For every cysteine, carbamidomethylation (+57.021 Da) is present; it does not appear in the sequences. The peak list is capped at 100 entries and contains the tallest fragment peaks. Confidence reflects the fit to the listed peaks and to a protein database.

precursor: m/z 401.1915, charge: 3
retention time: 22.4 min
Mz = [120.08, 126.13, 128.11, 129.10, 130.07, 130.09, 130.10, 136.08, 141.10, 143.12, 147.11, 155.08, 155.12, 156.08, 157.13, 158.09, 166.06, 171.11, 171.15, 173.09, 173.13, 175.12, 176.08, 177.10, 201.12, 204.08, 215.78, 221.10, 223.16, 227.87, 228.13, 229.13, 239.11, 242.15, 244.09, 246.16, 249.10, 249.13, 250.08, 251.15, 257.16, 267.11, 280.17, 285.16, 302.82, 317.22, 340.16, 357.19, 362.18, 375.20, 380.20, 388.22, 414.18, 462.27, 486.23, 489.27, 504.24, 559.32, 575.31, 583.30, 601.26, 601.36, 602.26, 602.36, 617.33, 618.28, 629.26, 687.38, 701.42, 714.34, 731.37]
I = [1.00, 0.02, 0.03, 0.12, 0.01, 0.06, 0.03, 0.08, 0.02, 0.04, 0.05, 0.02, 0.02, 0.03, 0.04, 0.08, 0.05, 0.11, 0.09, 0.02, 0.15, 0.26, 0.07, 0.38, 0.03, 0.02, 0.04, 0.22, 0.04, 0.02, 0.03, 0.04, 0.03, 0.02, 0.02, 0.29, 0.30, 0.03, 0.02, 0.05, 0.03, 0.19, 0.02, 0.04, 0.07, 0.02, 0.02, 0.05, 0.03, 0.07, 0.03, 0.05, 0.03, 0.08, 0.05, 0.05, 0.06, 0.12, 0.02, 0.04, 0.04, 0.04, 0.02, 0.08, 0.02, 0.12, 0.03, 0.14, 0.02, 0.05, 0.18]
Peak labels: y1 175.12, y2 246.16, y3 375.20, y4 504.24, y5 618.28, y6 731.37, y1-NH3 158.09, y2-NH3 229.13, y3-H2O 357.19, y4-H2O 486.23, y6-NH3 714.34, a2 177.10, internal HL-CO 223.16, internal LN 228.13, internal EH-CO 239.11, internal NE 244.09, internal EH-H2O 249.10, internal HL 251.15, internal EH 267.11, internal EHL-H2O 362.18, internal EHL 380.20, internal FEH 414.18, F immonium 120.08
Candidate peptides: {"GFEHLNEEAR": 0.99}
Modifications: none
Precursor mass error: +0.3 ppm
Intensity explained: 58%
Bond coverage: 6 of 9
Species: Proteus mirabilis
Precursor neutral mass: 1200.553 Da
Probably co-isolated: IGAPSVTR (2+, m/z 400.73): b2 171.11, b3 242.15, y4 462.27, y5 559.32, y7 687.38

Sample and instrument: The study's record names Candida albicans and Proteus mirabilis HI4320. Sample conditions: strain: HI4320; medium: KBM cell culture medium; treatment: none (unconditioned medium); time: 5 h. Digestion enzyme: trypsin. Acquisition instrument: Q Exactive HF.